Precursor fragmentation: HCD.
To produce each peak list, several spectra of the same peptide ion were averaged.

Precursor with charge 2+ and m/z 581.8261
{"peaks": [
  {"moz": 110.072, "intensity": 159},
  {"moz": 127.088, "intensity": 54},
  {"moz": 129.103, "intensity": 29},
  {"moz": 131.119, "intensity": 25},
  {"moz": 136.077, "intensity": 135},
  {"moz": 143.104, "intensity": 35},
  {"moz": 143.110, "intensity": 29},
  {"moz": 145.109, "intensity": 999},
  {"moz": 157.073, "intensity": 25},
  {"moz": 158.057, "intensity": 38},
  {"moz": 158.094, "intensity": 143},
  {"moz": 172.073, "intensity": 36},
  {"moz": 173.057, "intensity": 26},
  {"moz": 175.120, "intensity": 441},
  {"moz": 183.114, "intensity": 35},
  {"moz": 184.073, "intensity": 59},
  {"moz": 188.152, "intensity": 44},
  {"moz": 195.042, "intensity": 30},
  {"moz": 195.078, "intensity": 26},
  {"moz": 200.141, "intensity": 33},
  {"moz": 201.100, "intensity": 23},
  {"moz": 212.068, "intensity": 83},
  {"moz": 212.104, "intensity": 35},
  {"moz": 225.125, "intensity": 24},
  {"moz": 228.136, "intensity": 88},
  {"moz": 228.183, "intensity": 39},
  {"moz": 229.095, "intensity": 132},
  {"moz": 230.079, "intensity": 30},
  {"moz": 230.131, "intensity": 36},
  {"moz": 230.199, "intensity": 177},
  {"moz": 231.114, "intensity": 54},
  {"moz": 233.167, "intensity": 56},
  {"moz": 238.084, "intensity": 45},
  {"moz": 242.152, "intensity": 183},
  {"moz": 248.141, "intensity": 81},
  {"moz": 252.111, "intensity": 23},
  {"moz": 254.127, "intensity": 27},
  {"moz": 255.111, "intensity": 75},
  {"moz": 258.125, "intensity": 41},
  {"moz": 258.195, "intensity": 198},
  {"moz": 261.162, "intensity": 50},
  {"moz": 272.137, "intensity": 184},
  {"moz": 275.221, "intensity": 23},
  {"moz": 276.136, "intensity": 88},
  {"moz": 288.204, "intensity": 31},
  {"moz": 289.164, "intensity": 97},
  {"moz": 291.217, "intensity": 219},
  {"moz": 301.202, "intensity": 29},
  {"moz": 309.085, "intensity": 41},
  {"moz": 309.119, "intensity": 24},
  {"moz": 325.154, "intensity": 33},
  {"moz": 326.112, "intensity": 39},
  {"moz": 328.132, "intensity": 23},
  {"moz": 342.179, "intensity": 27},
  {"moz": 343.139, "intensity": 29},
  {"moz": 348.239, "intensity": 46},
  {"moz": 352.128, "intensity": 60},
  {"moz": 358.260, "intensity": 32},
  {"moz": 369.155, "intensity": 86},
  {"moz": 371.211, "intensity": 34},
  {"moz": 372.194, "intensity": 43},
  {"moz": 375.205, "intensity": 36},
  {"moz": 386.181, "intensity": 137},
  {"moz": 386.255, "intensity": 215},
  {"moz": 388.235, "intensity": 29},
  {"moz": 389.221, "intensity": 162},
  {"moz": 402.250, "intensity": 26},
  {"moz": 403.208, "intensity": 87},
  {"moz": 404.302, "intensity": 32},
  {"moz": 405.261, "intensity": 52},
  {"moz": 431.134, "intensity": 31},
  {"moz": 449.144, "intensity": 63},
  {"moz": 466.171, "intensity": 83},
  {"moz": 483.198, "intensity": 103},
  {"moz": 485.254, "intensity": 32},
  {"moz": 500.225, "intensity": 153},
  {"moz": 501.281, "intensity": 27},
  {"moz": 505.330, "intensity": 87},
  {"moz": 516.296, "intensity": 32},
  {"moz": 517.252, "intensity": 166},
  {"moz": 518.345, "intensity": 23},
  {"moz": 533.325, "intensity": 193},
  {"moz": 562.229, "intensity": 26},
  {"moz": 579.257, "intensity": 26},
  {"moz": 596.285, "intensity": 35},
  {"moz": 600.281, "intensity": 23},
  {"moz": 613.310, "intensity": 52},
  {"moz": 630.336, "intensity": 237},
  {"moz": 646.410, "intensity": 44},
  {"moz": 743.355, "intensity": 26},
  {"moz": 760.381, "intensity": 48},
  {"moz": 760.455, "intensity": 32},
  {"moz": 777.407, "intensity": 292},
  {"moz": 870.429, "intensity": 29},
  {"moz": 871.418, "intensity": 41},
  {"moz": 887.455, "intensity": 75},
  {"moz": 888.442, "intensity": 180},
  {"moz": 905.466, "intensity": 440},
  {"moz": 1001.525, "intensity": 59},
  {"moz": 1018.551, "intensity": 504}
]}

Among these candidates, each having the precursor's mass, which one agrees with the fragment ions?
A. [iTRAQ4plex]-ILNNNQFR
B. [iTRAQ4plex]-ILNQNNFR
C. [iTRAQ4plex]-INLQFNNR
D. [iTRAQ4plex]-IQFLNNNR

The answer is [iTRAQ4plex]-IQFLNNNR, option D. How many b and y ions match? 3 for A, 3 for B, 6 for C and 12 for D.

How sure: 99%
Interpreted peaks: 175.12 (y1) | 289.16 (y2) | 403.21 (y3) | 517.25 (y4) | 630.34 (y5) | 777.41 (y6) | 905.47 (y7) | 258.20 (b1) | 386.26 (b2) | 533.33 (b3) | 646.41 (b4) | 760.46 (b5) | 158.09 (y1-NH3) | 272.14 (y2-NH3) | 386.18 (y3-NH3) | 500.23 (y4-NH3) | 613.31 (y5-NH3) | 760.38 (y6-NH3) | 888.44 (y7-NH3) | 516.30 (b3-NH3) | 230.20 (a1) | 358.26 (a2) | 505.33 (a3) | 200.14 (LN-CO internal) | 201.10 (NN-CO internal) | 228.14 (LN internal) | 229.10 (NN internal) | 233.17 (FL-CO internal) | 248.14 (QF-CO internal) | 261.16 (FL internal) | 276.14 (QF internal) | 342.18 (LNN internal) | 343.14 (NNN internal) | 375.21 (FLN internal) | 389.22 (QFL internal) | 145.11 (tag ion)